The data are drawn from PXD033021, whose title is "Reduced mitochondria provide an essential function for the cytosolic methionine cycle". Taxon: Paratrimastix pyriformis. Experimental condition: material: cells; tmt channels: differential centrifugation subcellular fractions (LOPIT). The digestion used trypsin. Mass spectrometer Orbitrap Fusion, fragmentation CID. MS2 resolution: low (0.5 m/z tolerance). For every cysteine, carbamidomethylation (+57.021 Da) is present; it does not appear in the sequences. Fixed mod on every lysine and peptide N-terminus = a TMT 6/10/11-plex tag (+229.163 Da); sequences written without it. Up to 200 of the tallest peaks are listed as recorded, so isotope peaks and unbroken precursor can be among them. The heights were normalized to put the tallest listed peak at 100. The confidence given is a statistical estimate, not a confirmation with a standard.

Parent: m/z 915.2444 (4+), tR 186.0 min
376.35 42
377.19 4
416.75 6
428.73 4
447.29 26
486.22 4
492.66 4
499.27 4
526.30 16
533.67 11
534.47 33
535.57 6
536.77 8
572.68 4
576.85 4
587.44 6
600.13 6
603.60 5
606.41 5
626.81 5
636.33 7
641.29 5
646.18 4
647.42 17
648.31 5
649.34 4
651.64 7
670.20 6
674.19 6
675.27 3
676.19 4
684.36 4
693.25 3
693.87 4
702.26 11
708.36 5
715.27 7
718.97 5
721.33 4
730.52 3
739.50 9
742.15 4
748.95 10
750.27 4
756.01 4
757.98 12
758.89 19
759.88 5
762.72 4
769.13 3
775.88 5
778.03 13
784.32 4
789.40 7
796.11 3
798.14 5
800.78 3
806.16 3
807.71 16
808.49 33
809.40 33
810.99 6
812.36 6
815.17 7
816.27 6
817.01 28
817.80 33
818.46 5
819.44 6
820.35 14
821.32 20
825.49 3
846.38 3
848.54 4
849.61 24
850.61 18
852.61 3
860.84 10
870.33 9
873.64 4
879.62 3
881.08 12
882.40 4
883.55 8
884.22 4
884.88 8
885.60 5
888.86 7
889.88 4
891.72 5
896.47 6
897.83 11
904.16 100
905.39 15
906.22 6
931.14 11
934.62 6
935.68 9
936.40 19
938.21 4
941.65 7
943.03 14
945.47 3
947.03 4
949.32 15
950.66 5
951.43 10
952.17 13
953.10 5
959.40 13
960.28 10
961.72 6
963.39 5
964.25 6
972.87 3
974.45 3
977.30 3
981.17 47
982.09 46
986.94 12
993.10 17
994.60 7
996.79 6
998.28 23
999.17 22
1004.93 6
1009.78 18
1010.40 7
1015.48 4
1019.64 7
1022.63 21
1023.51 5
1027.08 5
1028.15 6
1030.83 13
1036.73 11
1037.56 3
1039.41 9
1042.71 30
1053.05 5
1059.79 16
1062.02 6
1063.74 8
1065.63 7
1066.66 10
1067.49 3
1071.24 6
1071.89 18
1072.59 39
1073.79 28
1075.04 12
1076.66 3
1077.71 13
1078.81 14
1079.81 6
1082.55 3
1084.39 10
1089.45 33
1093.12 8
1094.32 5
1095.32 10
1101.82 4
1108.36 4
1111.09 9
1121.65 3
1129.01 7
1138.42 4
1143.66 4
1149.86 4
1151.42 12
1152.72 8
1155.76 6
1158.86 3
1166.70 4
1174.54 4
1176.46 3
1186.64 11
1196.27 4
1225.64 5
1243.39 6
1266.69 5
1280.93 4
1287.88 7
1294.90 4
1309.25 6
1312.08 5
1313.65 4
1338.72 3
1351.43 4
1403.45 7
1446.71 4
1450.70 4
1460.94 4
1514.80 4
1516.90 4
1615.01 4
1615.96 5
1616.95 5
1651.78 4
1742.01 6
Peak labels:
376.35 → y1
447.29 → y2
534.47 → y3
647.42 → y4
819.44 → y6
950.66 → y7
1338.72 → y11
748.95 → y13²⁺
849.61 → y16²⁺
949.32 → y18²⁺
1022.63 → y19²⁺
789.40 → b5
846.38 → b6
959.40 → b7
1287.88 → b10
1615.01 → b13
981.17 → b16²⁺
1009.78 → b17²⁺
377.19 → y1 13C
535.57 → y3 13C
648.31 → y4 13C
1615.96 → b13 13C
Candidate sequences:
1. LM(ox)DALGLLTNDLVFQAGSGGTSLTSMTALSAK: 0.99
PTMs: oxidation on M2 | Chemical formula: C153[13C]8H271N37[15N]2O52S2 | Monoisotopic mass: 3656.9411 Da | Backbone bonds with an ion: 16 of 31 | Protein match: Citrate lyase alpha chain (PAPYR_9652, A0ABQ8U7X2) | Taxon: Paratrimastix pyriformis | Order taken from the database: L1-L5, L8-N10, D11-V13, Q15-A16, S18-G19, G20-T21, S22-S25, T27-A28